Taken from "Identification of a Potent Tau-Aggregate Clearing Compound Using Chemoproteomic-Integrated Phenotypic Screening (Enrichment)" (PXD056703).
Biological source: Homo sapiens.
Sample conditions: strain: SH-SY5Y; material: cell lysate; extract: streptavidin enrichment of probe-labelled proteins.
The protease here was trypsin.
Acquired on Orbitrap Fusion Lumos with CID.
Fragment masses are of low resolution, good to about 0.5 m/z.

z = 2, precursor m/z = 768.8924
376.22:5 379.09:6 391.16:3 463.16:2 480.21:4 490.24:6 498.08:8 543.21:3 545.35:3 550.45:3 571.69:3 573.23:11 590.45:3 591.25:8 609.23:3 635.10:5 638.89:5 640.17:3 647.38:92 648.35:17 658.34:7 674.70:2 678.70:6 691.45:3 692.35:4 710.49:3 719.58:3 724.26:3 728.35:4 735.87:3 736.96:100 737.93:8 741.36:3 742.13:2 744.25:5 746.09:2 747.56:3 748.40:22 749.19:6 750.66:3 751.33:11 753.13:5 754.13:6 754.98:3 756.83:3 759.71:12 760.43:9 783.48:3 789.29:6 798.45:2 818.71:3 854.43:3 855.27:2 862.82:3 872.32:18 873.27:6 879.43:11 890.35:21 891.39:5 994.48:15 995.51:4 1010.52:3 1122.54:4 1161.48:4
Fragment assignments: y1 at 376.22; b5 at 543.21; y3 at 550.45; b6-H2O at 640.17; y4 at 647.38; y4 isotope at 648.35; b6 at 658.34; y5 at 748.40; precursor-H2O 2+ at 759.71; b7 at 789.29; b8-H2O at 872.32; y6 at 879.43; b8 at 890.35; b8 isotope at 891.39; y7 at 994.48; y7 isotope at 995.51; y8 at 1122.54; b11 at 1161.48
Candidates:
1) LEATQDMTPSSK[TMT6plex], 0.99
Mods: a TMT 6/10/11-plex tag on K12
Precursor mass error: -0.1 ppm
Intensity explained: 46%
From protein: Microtubule-associated protein 2 (MAP2, P11137)
Position in protein: 1072-1083
Taxon: Homo sapiens